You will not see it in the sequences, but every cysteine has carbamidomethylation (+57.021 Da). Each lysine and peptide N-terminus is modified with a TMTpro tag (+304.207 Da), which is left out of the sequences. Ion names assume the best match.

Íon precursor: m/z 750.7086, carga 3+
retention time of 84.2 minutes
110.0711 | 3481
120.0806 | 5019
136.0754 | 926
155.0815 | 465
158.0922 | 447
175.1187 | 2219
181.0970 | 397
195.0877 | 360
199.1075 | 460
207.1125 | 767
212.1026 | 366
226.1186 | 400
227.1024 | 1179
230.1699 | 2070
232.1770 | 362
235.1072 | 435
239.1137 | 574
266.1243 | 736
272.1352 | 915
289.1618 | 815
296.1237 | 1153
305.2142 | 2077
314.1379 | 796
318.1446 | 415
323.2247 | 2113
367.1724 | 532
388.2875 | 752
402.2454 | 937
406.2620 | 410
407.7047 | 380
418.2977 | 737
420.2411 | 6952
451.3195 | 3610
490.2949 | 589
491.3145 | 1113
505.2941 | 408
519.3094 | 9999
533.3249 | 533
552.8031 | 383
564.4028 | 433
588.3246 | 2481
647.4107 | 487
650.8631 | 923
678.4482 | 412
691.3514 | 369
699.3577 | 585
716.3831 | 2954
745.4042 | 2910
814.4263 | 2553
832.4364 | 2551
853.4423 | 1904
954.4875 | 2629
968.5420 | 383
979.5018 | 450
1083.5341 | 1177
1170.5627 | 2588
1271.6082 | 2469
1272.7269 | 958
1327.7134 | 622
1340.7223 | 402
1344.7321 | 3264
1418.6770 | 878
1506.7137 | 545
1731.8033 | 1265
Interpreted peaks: {"y1 +R": 175.1187, "y2 +N": 289.1618, "y3 +L": 402.2454, "y4 +W": 588.3246, "y5 +Q": 716.3831, "y6 +H": 853.4423, "y7 +T": 954.4875, "y8 +E": 1083.5341, "y9 +S": 1170.5627, "y10 +T": 1271.6082, "y11 +F": 1418.6770, "y14 +PES": 1731.8033, "b1 +D": 420.2411, "b2 +V": 519.3094, "b4 +PE": 745.4042, "b5 +S": 832.4364, "b6 +F": 979.5018, "y1-17": 158.0922, "y2-17": 272.1352, "y5-17": 699.3577, "b5-18": 814.4263, "a2": 491.3145, "internal PE-28": 199.1075, "internal SF-28": 207.1125, "internal PE": 227.1024, "internal SF": 235.1072, "internal TH": 239.1137, "internal HQ": 266.1243, "internal THQ": 367.1724, "imm(H)": 110.0711, "imm(F)": 120.0806, "cleaved tag": 305.2142}
Rank 1: DVPESFTSETHQWLNR, probability 99%
PTMs: only the fixed ones | Error: +0.1 ppm | Protein match: WD repeat-containing protein 75 (Wdr75, Q3U821) | Location: 637-652 | Neutral mass: 2249.104 Da | Order not fixed by the main ion series: P3-E4

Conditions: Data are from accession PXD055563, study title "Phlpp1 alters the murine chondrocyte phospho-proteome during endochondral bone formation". The sample comes from Mus musculus. Sample details: material: chondrocytes; extract: total protein (unenriched); fraction: 08. Proteins were digested with trypsin. Measurements were performed with Orbitrap Fusion Lumos as the instrument.